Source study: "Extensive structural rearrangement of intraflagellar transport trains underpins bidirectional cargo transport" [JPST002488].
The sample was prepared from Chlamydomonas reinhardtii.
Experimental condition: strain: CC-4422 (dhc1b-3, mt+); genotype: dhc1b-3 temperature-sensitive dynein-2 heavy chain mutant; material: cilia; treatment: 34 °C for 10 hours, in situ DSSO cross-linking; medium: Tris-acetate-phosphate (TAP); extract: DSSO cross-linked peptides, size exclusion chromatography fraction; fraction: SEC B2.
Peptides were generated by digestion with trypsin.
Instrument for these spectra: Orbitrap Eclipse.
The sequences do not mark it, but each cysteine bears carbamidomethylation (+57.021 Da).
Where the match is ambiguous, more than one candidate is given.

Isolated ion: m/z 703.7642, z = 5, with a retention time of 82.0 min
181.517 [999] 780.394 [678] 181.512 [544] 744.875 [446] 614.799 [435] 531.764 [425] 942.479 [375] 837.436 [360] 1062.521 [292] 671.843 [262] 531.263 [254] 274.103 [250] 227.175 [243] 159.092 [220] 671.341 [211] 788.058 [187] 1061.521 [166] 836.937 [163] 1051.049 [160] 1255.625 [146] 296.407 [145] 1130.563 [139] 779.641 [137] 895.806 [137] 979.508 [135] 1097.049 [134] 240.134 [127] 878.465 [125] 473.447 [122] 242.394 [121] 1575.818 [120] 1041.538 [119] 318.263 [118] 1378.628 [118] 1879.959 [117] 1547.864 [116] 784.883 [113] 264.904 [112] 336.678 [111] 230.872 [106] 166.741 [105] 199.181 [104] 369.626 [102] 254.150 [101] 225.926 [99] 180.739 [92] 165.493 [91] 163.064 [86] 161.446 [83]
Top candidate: LLVEAADTEVLTCAAWVLAFLGSNEDNKSHIK [90%]
PTMs: only the fixed ones
Molecular formula: C156H248N40O50S
Theoretical neutral mass: 3513.7814 Da
Intensity explained: 35%
Bonds covered: 10 of 31
Taxon: Chlamydomonas reinhardtii
Observed mass: 3513.785 Da
Assignments: {"Imm-W": 159.092, "a2": 199.181, "b2": 227.175, "y11++": 614.799, "y12++": 671.341, "y12++ iso1": 671.843, "y13++": 744.875, "y14++": 780.394, "y15++": 836.937, "b9": 942.479, "y17++": 979.508, "b10": 1041.538, "y20++": 1130.563}